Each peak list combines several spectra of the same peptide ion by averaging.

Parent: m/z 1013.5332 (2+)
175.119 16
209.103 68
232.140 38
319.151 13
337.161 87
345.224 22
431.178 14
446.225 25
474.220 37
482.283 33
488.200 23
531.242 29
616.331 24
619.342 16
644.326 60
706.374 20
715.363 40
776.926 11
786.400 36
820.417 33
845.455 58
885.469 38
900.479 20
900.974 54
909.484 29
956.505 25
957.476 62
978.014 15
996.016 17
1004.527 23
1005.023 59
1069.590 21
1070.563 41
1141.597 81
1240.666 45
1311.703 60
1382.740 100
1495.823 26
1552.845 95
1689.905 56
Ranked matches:
#1 AHQHGIAAVALHNSHHIGR (0.99)
Mods: none
Elemental formula: C87H136N34O23
Monoisotopic mass: 2025.0518 Da
Intensity explained: 97%
Assigned peaks:
175.12 y1
209.10 b2
232.14 y2
319.15 b3-H2O
337.16 b3
345.22 y3
446.23 a4
474.22 b4
482.28 y4
531.24 b5
616.33 a6
619.34 y5
644.33 b6
706.37 y6
715.36 b7
776.93 y15²⁺
786.40 b8
820.42 y7
845.46 y16²⁺
885.47 b9
900.48 y17-H2O²⁺
900.97 y17-NH3²⁺
909.48 y17²⁺
956.51 b10
957.48 y8
978.01 y18²⁺
1004.53 parent-H2O²⁺
1005.02 parent-NH3²⁺
1069.59 b11
1070.56 y9
1141.60 y10
1240.67 y11
1311.70 y12
1382.74 y13
1495.82 y14
1552.85 y15
1689.91 y16

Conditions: The sample was taken from Escherichia coli. How were the ions fragmented? By HCD.